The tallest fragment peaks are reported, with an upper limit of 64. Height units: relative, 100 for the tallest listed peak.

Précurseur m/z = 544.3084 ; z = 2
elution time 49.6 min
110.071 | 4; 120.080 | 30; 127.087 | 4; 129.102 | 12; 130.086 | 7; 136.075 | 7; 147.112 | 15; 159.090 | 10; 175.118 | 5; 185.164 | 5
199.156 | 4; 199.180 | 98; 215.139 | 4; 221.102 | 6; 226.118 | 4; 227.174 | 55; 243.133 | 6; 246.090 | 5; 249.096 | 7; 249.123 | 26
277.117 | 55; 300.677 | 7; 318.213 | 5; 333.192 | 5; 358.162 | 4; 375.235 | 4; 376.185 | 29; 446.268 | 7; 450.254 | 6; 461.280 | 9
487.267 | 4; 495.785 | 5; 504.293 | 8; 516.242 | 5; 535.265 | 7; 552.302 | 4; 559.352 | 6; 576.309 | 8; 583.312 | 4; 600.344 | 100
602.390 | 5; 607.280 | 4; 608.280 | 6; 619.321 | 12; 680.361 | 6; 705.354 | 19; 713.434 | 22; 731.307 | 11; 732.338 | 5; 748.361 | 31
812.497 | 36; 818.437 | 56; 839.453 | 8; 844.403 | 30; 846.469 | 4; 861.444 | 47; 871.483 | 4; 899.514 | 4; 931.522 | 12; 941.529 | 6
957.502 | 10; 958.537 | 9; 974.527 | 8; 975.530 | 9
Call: ILIEDWK[Carbamyl]K
How sure: very likely
Modifications: carbamylation on K7 | Calculated mass: 1086.6073 Da | Explained intensity: 35% | Backbone bonds with an ion: 7 of 7 | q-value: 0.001 | Species: Homo sapiens | Order not shown by the fragments: none
Fragment matches:
129.102 y(1)-H2O
130.086 y(1)-NH3
147.112 y(1)
159.090 immonium W
199.180 a(2)
227.174 b(2)
318.213 y(2)
358.162 int(IED)
487.267 y(3)-NH3
504.293 y(3)
619.321 y(4)
748.361 y(5)
861.444 y(6)
957.502 y(7)-NH3
974.527 y(7)
975.530 y(7) iso1

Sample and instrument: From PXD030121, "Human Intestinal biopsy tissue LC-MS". Sample species: Homo sapiens. Biopsy ground in liquid nitrogen, TCA/acetone precipitation, urea solubilisation, reduction/alkylation, trypsin digestion; EASY-nLC 1200 nanoflow LC, Orbitrap Exploris 480, label-free. Recorded for this sample: material: colon biopsy tissue; clinical group: severe ulcerative colitis; treatment: none (no infliximab history). Enzymatic digestion was performed using trypsin. Acquisition details: instrument Orbitrap Exploris 480, fragmentation HCD.